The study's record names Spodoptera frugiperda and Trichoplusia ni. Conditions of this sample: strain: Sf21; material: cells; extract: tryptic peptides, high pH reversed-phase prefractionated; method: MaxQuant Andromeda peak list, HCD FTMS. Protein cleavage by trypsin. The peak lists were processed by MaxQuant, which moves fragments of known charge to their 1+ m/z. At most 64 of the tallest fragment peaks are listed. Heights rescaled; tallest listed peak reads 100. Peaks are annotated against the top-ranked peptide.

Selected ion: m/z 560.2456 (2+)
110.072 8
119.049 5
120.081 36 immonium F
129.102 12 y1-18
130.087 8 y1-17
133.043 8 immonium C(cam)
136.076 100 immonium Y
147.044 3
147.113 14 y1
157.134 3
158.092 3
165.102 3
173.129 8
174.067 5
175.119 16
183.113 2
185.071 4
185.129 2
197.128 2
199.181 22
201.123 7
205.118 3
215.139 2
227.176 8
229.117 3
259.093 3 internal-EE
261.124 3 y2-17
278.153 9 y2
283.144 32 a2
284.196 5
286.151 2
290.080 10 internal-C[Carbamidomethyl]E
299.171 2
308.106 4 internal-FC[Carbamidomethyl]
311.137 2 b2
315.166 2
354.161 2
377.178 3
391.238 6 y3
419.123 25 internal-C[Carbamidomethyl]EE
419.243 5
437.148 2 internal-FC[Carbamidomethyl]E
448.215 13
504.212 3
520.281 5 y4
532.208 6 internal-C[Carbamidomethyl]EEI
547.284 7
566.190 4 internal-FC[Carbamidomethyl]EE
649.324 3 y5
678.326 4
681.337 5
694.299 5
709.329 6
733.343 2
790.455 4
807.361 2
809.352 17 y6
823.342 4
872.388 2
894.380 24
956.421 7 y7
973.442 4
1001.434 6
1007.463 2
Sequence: YFC[Carbamidomethyl]EEIMK, 99%
PTMs: carbamidomethylation on C3
Chemical formula: C50H74N10O15S2
Precursor error: -0.9 ppm
Intensity explained: 59%
Neutral mass: 1118.477 Da
Stretches of unproven order: none